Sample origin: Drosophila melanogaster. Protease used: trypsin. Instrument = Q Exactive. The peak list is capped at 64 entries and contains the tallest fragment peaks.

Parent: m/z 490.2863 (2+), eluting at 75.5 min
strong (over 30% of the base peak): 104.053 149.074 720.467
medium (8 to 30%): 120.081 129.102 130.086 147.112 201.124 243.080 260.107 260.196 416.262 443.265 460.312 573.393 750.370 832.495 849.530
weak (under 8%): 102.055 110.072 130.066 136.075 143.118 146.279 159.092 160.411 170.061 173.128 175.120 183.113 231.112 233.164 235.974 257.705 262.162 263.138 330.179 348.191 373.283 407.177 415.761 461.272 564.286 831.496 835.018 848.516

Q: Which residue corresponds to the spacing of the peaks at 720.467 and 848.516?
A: gap=128.049; residue=glutamine (Q); residue mass=128.059

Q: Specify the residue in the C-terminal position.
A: Lysine (K)

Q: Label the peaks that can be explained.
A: 147.112 is y1; 260.196 is y2; 373.283 is y3; 460.312 is y4; 573.393 is y5; 720.467 is y6; 848.516 is y7; 260.107 is b2; 407.177 is b3; 129.102 is y1-H2O; 130.086 is y1-NH3; 831.496 is y7-NH3; 415.761 is y7-H2O++; 243.080 is b2-NH3; 173.128 is int LS-CO; 183.113 is int LS-H2O; 201.124 is int LS; 330.179 is int FLS-H2O; 348.191 is int FLS; 461.272 is int FLSL; 104.053 is imm(M); 120.081 is imm(F)

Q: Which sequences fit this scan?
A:
  MQFLSLIK, probability 0.99

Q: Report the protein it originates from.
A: Cilia- and flagella-associated protein 91 (CG15144-RA, D1Z382), residues 864 to 871 (shared; other genes: 1).

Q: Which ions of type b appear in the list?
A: b2 and b3.